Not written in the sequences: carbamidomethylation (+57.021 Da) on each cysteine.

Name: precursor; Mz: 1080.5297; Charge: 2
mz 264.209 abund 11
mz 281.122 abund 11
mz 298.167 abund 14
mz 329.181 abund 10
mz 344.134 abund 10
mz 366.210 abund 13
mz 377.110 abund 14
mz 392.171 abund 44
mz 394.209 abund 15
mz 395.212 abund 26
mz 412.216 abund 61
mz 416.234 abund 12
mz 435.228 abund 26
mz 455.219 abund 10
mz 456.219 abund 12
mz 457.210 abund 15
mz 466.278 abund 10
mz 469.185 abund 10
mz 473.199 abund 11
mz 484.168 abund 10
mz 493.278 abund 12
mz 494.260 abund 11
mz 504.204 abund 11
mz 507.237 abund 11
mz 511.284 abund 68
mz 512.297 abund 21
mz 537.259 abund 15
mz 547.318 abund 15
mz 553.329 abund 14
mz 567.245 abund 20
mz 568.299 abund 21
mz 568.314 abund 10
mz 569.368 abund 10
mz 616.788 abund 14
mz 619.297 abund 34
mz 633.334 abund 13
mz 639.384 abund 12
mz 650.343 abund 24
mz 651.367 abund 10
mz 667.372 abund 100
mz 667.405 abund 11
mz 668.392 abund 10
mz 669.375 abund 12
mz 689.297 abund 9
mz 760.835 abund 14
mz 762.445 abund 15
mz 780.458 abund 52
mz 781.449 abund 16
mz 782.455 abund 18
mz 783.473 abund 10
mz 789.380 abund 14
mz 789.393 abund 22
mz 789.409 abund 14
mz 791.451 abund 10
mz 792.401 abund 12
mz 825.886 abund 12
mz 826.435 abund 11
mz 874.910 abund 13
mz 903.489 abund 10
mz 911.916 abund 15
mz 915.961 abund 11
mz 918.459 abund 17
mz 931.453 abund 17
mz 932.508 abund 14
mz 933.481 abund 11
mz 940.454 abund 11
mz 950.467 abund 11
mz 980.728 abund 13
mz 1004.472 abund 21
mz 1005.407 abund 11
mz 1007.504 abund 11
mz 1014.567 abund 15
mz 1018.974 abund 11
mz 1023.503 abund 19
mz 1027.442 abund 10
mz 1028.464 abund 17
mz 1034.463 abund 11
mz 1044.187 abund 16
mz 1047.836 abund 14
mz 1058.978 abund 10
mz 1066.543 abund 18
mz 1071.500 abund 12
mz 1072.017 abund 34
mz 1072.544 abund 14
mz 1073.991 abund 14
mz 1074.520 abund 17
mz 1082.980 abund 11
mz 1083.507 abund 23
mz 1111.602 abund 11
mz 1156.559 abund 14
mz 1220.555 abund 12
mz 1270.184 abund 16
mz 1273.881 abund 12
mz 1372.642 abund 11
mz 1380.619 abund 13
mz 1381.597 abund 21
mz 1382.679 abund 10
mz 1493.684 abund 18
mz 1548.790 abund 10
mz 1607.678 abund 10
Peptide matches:
  NPSIVGVLCTDSQGLNLGCR (very high)
Modified residues: only the fixed ones; Chemical formula: C88H150N28O31S2; Mass error: -0.7 ppm; Matched intensity: 40%; Cleavages seen: 12 of 19; Protein match: Ragulator complex protein LAMTOR5 (LAMTOR5, O43504); Location: 15-34; Protein's organism: Homo sapiens; Observed mass: 2159.045 Da; Residues whose order the peaks leave open: P2-S3, T10-D11, S12-Q13, G14-L15, N16-L17, G18-R20
Fragment assignments:
* 392.171 = y3
* 619.297 = y5
* 789.409 = y7
* 1004.472 = y9
* 1220.555 = y11
* 1380.619 = y12
* 1493.684 = y13
* 874.910 = y16^2
* 931.453 = y17^2
* 1023.503 = y19^2
* 412.216 = b4
* 511.284 = b5
* 568.314 = b6
* 667.372 = b7
* 780.458 = b8
* 1156.559 = b11
* 281.122 = b3-18
* 394.209 = b4-18
* 493.278 = b5-18
* 494.260 = b5-17
* 650.343 = b7-17
* 762.445 = b8-18
* 1071.500 = prec-18^2
* 1072.017 = prec-17^2
* 377.110 = CTD internal
* 553.329 = PSIVGV internal

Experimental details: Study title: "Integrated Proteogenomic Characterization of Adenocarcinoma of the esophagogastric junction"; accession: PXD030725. The sample was prepared from Homo sapiens. Recorded for this sample: material: esophagogastric junction tissue. Proteins were proteolysed with trypsin. Source instrument: autoflex.